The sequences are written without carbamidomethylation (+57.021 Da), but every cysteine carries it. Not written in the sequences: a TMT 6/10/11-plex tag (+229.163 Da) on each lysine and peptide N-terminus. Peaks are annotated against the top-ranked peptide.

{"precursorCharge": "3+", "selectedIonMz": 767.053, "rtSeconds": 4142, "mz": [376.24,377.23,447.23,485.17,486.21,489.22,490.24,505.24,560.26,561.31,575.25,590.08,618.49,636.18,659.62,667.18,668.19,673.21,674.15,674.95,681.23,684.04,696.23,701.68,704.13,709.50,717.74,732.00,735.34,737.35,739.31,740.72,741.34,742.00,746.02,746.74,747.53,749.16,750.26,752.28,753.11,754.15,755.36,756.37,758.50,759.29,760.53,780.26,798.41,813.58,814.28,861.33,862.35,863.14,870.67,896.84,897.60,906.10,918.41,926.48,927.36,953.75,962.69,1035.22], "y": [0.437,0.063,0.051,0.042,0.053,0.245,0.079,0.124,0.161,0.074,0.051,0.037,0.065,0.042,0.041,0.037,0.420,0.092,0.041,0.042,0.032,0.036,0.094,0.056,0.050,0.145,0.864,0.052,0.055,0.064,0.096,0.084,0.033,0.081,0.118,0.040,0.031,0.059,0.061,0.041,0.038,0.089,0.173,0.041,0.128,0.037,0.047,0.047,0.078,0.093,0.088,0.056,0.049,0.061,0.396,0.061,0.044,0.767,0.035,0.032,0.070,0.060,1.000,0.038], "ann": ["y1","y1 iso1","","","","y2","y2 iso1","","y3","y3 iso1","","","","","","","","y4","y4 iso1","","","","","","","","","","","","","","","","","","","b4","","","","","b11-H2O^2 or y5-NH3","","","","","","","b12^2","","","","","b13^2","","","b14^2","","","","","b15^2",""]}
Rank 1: ENEFQCGDGTCVLAIK
Probability: 90%
Elemental formula: C92[13C]8H161N23[15N]2O32S2 | Monoisotopic mass: 2298.1390 Da | Bond coverage: 5 of 15 | Protein's organism: Mus musculus | Measured neutral mass: 2298.137 Da

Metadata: Origin (species): Mus musculus. Enzyme used for proteolysis: trypsin. Method used for fragmentation: CID. Fragment masses are of low resolution, good to about 0.5 m/z.